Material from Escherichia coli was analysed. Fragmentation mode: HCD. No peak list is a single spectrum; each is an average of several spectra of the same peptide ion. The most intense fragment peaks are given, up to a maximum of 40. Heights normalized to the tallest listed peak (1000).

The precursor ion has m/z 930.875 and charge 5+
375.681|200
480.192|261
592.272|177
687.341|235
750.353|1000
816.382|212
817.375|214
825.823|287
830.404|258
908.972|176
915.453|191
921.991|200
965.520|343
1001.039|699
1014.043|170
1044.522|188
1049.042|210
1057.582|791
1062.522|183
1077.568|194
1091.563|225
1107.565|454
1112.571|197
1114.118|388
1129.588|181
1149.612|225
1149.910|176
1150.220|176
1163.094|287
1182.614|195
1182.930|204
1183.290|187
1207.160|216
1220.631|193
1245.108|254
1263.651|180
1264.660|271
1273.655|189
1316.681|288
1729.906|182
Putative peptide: FTGANTLEVEGEN(deam)GKTVINFDN(deam)AIIAAGSRPIQLPFIPHEDPR (70%) / FTGANTLEVEGENGKTVIN(deam)FDN(deam)AIIAAGSRPIQLPFIPHEDPR (10%) / FTGANTLEVEGEN(deam)GKTVIN(deam)FDNAIIAAGSRPIQLPFIPHEDPR (5%)
Source protein: Dihydrolipoyl dehydrogenase (lpdA, P0A9P0); Protein positions: 119-161; Organism: Escherichia coli
Peaks accounted for, taking the likeliest candidate: 750.353 y6 | 1057.582 y19++ | 1001.039 y18++ | 1107.565 y9 | 1114.118 y20++ | 965.520 y17++ | 1264.660 y23++ | 687.341 b7-H2O | 1149.612 y21++ | 1207.160 y22++ | 817.375 b8-NH3 | 816.382 b8-H2O | 1049.042 y19-NH3++ | 375.681 y6++ | 1077.568 y29+++ | 1220.631 y10 | 915.453 b9-H2O | 1044.522 b10-H2O | 1062.522 b10 | 592.272 b6